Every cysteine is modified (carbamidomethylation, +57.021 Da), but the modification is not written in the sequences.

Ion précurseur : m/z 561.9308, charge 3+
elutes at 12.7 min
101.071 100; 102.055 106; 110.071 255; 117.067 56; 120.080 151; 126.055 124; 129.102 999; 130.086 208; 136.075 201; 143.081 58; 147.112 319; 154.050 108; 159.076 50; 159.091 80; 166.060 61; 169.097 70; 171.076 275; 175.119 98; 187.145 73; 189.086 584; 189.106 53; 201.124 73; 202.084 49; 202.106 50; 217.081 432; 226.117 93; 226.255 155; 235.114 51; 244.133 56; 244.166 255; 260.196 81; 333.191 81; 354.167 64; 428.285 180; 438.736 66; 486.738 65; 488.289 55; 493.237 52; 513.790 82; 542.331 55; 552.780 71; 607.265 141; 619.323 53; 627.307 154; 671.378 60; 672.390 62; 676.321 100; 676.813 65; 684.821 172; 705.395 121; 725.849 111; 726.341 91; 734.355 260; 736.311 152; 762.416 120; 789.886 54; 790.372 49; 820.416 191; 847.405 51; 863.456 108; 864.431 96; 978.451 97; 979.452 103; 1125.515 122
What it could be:
1. SEVDKFNKENCWK | 0.99
Mods: only the fixed ones
Formula: C73H110N20O24S
Share of listed intensity explained: 50%
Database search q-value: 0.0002
Protein: Xanthine dehydrogenase/oxidase (XDH, P47989)
Protein positions: 983-995
Precursor neutral mass: 1682.771 Da
Ions assigned: 102.055: immonium E; 120.080: immonium F; 129.102: y(1)-H2O; 130.086: y(1)-NH3; 147.112: y(1); 159.091: immonium W; 189.086: a(2); 217.081: b(2); 333.191: y(2); 607.265: y(4); 627.307: y(9)^2; 684.821: y(10)^2; 725.849: y(11)-NH3^2; 734.355: y(11)^2; 736.311: y(5); 790.372: y(12)-NH3^2; 978.451: y(7); 979.452: y(7)+i; 1125.515: y(8)

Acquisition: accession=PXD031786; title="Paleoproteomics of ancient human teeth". This sample is of Homo sapiens origin. Experimental condition: material: ancient tooth. Peptides were generated by digestion with trypsin. For these measurements the instrument was Orbitrap Exploris 480.